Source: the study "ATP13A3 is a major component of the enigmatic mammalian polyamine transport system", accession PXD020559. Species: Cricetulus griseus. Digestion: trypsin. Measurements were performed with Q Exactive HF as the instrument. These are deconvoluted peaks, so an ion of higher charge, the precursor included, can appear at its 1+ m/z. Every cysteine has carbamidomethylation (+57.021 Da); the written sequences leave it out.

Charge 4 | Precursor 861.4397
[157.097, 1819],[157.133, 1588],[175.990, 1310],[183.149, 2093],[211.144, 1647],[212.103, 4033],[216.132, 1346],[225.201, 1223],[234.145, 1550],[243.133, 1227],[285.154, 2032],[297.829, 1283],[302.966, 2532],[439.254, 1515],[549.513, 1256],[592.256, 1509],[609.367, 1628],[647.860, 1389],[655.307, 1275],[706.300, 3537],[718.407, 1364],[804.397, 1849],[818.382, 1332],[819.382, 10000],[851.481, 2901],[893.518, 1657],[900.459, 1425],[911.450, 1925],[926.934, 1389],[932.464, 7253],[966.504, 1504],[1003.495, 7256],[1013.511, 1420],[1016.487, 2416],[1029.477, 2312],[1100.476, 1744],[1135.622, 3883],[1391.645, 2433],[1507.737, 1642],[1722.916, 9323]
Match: GVQPLLDAVLEYLPNPSEVQNYAILNQDDSK 0.90
Chemical formula: C153H240N38O52
Monoisotopic mass: 3441.7304 Da
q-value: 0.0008
Order taken from the database: G1-V2, P4-V9, L10-E11, Y12-L13, P14-E18, V19-Y22, Q27-D29, S30-K31
Assignments:
* 157.097 = b2
* 183.149 = int PL-CO
* 211.144 = int PL
* 212.103 = int PN
* 216.132 = y2-H2O
* 234.145 = y2
* 243.133 = int LE
* 285.154 = b3
* 439.254 = int PLLD
* 592.256 = y5
* 655.307 = int PSEVQN
* 706.300 = y6
* 819.382 = y7
* 893.518 = b9
* 932.464 = y8
* 1003.495 = y9
* 1016.487 = y18^2+
* 1135.622 = b11
* 1391.645 = y12-NH3
* 1507.737 = y13